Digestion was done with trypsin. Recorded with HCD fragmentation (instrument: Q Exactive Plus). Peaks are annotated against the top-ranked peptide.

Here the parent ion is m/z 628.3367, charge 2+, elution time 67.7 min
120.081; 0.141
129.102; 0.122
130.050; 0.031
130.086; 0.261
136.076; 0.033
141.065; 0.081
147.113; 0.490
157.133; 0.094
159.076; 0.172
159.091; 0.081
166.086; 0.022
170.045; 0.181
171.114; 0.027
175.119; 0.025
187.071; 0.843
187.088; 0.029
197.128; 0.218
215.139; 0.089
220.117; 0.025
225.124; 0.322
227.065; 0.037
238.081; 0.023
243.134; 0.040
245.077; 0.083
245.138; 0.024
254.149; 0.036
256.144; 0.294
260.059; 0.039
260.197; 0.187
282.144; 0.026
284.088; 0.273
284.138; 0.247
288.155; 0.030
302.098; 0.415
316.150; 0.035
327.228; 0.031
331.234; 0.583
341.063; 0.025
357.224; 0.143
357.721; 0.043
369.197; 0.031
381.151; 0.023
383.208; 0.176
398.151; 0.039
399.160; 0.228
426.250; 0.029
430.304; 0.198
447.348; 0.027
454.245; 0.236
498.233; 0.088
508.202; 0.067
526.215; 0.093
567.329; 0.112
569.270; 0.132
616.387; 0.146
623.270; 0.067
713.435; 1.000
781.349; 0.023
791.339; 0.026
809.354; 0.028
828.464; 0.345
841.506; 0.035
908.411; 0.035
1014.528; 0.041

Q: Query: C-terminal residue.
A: K = lysine.

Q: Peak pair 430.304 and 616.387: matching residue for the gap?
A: The observed gap, 186.083, agrees with the residue mass of tryptophan (W), 186.079.

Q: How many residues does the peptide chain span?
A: A total of 11 residues.

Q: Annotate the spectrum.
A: 147.113 = y1; 260.197 = y2; 331.234 = y3; 430.304 = y4; 616.387 = y5; 713.435 = y6; 357.224 = y6²⁺; 828.464 = y7; 1014.528 = y9; 129.102 = y1-H2O; 130.086 = y1-NH3; 225.124 = b2-NH3; 282.144 = b3-NH3; 526.215 = b5-NH3; 623.270 = b6-NH3; 809.354 = b7-NH3; 908.411 = b8-NH3; 159.076 = int(GE-CO); 171.114 = int(LG); 187.071 = int(GE); 227.065 = int(ED-H2O); 245.077 = int(ED); 256.144 = int(PW-CO); 284.088 = int(GED-H2O); 284.138 = int(PW); 302.098 = int(GED); 383.208 = int(PWV); 454.245 = int(PWVA); 498.233 = int(DPWV); 567.329 = int(PWVAI); 159.091 = immonium W

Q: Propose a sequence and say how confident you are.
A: QLGEDPWVAIK
Confidence: very high, 99%

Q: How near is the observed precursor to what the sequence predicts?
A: Compared with the calculated m/z (628.3377), the error amounts to -1.6 ppm.

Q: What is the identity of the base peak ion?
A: The signal at m/z 713.435 corresponds to y6, namely the last 6 residues (PWVAIK), charge 1+.

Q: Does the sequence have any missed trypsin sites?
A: None present.

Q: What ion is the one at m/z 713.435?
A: The signal at m/z 713.435 is annotated y6: the last 6 residues (PWVAIK), charge 1+.